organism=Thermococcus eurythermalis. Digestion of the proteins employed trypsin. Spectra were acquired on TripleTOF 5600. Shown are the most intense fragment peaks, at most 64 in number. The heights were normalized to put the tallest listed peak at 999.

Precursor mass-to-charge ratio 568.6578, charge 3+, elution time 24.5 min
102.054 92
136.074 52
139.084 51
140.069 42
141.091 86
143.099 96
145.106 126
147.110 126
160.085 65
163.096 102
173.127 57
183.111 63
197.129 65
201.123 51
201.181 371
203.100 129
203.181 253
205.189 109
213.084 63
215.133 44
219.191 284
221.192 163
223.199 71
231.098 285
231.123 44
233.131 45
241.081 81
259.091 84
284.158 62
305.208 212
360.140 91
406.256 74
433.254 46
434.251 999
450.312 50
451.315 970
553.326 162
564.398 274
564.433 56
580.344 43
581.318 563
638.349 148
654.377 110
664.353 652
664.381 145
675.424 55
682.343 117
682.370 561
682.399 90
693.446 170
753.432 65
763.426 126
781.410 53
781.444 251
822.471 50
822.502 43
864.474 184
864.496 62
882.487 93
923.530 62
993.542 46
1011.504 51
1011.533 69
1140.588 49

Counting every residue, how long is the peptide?
Peptide length = 9 residues.

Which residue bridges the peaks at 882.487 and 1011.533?
The spacing comes out at 129.046. That corresponds to glutamate (E), residue mass 129.043.

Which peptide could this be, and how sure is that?
(itraq8)-EFTVTEEIK(itraq8)
Estimated probability: 99%
Lower-ranked matches: none

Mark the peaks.
451.315: y1 +K(itraq8), 564.398: y2 +I, 693.446: y3 +E, 822.502: y4 +E, 923.530: y5 +T, 434.251: b1 +(itraq8)-E, 581.318: b2 +F, 682.370: b3 +T, 781.444: b4 +V, 882.487: b5 +T, 1011.533: b6 +E, 1140.588: b7 +E, 675.424: y3-H2O, 664.353: b3-H2O, 763.426: b4-H2O, 864.474: b5-H2O, 406.256: a1, 553.326: a2, 654.377: a3, 173.127: internal-TV-CO, 183.111: internal-TV-H2O, 201.123: internal-TV, 231.098: internal-TE, 241.081: internal-EE-H2O, 259.091: internal-EE, 360.140: internal-TEE, 102.054: imm. E